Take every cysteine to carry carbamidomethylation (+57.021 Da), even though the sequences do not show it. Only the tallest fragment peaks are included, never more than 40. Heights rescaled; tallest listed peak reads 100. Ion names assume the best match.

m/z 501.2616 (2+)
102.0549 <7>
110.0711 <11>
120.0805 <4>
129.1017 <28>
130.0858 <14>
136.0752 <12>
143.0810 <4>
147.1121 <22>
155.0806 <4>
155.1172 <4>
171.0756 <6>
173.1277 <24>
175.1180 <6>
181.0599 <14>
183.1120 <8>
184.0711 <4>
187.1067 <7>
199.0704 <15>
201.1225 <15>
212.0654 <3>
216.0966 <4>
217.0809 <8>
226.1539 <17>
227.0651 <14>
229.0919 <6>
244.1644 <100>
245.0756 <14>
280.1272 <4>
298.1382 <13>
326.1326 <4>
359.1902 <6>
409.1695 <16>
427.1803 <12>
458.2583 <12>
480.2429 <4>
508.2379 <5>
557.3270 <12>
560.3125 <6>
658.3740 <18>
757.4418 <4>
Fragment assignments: 102.0549: a1, 129.1017: y1-H2O, 130.0858: y1-NH3, 147.1121: y1, 173.1277: int. VT-CO, 183.1120: int. VT-H2O, 201.1225: int. VT, 217.0809: a2, 226.1539: y2-H2O, 227.0651: b2-H2O, 244.1644: y2, 245.0756: b2, 326.1326: b3-H2O, 359.1902: y3, 427.1803: b4-H2O, 458.2583: y4, 557.3270: y5, 658.3740: y6, 757.4418: y7
Call: EDVTVVDPK, firm
Modified residues: none | Formula: C43H72N10O17 | Calculated monoisotopic mass: 1000.5077 Da | Explained intensity: 69% | Cleavages seen: 7 of 8 | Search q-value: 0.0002 | Protein: Zinc transporter ZIP11 (Bma-zipt-11, A0A7I4KGQ3) | Position in protein: 113-121 | Taxon: Brugia malayi | Order not shown by the fragments: E1-D2

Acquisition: The specimen is from Brugia malayi. Conditions of this sample: material: microfilariae; time: microfilariae; treatment: PNGase F deglycosylation in 18O water; extract: total tryptic peptides (no enrichment). Digestion: trypsin. Tandem mass spectra were obtained on Q Exactive by means of HCD fragmentation.